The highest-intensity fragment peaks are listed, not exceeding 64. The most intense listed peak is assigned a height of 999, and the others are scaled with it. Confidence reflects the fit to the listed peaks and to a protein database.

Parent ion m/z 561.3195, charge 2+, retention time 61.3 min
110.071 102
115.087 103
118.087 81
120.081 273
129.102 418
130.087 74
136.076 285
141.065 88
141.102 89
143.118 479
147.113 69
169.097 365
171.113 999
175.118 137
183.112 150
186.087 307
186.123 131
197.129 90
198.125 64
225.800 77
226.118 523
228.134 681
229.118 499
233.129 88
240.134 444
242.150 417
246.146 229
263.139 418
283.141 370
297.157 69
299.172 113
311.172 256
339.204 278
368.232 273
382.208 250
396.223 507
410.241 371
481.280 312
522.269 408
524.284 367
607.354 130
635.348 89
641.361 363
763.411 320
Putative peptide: VAAPAAPQGLQV
Confidence in the match: confident
Modifications: none
Elemental formula: C50H84N14O15
Intensity explained: 62%
Backbone bonds with an ion: 8 of 11
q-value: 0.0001
Protein's organism: Solanum lycopersicum
Observed mass: 1120.624 Da
Order taken from the database: V1-A2, P7-G9
Peaks accounted for:
- y1, 118.087
- a2, 143.118
- b2, 171.113
- y2-H2O, 228.134
- y2-NH3, 229.118
- int AAP, 240.134
- b3, 242.150
- y2, 246.146
- int PQG, 283.141
- int APQ, 297.157
- int QGL, 299.172
- int AAPA, 311.172
- b4, 339.204
- int PQGL, 396.223
- b5, 410.241
- b6, 481.280
- int PAAPQG, 522.269
- int PQGLQ, 524.284
- y6, 641.361
- b9, 763.411

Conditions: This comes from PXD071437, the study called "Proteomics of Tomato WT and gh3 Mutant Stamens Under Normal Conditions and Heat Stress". The analysed material came from Solanum lycopersicum. Conditions of this sample: strain: Micro-Tom; material: stamens from 10 mm floral buds. The digest was prepared with trypsin. The instrument in this experiment was Q Exactive.